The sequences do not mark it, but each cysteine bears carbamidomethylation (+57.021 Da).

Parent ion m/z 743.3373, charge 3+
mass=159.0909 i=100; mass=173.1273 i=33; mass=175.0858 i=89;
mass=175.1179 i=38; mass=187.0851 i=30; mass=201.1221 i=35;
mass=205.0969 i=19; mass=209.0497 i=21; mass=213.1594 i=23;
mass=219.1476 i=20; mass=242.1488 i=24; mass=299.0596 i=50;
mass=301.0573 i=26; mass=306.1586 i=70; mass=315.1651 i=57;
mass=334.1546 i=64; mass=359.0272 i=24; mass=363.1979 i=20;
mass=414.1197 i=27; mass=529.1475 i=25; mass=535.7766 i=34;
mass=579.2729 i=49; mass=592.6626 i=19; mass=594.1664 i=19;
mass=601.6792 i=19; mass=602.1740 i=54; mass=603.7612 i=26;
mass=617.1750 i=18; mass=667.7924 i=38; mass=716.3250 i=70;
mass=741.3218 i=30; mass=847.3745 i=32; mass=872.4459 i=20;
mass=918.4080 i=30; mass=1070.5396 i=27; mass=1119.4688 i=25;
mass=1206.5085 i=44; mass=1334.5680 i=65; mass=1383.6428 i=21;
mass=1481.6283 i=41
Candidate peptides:
- FWNSLVFGASSNAMHSESTR | 90%
Calculated mass: 2227.0117 Da
Precursor error: -9.7 ppm
Matched intensity: 62%
Species: Nitrospira moscoviensis
Stretches of unproven order: F1-W2, N3-V6, G8-A9, S11-N12, S16-E17, S18-T19
Assignments: 159.0909: W immonium; 173.1273: internal SL-CO; 175.1179: y1; 201.1221: internal SL; 205.0969: internal FG; 213.1594: internal LV; 306.1586: a2; 315.1651: internal NSL; 334.1546: b2; 363.1979: y3; 579.2729: y5; 603.7612: y11^2+; 667.7924: y13^2+; 716.3250: y6; 741.3218: y14^2+; 847.3745: y7; 918.4080: y8; 1119.4688: y10; 1206.5085: y11; 1334.5680: y13; 1481.6283: y14

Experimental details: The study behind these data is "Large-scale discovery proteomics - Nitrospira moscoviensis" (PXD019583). Sample: Nitrospira moscoviensis. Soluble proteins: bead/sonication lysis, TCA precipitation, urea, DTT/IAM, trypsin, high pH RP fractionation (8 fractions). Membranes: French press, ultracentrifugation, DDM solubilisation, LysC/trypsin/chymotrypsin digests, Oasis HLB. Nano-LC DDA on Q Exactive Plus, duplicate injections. Sample details: run type: fraction series; strain: M-1; genome: NZ_CP011801.1; material: cells; medium: NOB mineral salts medium with nitrite; setting: membrane bioreactor, steady state; extract: soluble protein fraction, high pH reversed-phase fractionated; fraction: high pH fraction 8. Protease for the digest: trypsin.